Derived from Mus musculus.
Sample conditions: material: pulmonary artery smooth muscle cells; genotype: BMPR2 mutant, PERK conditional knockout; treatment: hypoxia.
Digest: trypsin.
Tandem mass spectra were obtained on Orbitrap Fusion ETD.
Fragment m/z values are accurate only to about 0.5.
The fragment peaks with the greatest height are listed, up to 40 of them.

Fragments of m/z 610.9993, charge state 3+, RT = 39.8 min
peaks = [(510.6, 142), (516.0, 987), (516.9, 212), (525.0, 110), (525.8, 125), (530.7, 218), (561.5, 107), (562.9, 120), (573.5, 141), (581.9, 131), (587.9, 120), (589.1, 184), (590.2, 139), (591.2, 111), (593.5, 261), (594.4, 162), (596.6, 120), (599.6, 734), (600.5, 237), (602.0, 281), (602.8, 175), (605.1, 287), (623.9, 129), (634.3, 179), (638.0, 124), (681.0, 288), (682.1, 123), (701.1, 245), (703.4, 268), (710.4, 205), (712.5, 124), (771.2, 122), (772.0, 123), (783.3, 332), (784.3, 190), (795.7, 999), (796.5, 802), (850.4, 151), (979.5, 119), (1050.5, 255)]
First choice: QITQNTDYRLNPVLR (0.90)
Mods: none; Chemical formula: C79H131N25O25; Calculated monoisotopic mass: 1829.9748 Da; Matched intensity: 34%; Cleavages seen: 5 of 14; Protein: Golgi apparatus protein 1 (Glg1, Q61543); Residues: 921-935; Protein's organism: Mus musculus; Observed mass: 1829.976 Da; Order not shown by the fragments: Q1-I2, T3-Q4, Y8-R15
What each peak is:
mz,ion
516.0,y_8^2+
573.5,y_9^2+
605.1,parent-H2O^3+
623.9,y_10^2+
681.0,y_11^2+
783.3,b_7-H2O
784.3,b_7-H2O M+1
795.7,y_13^2+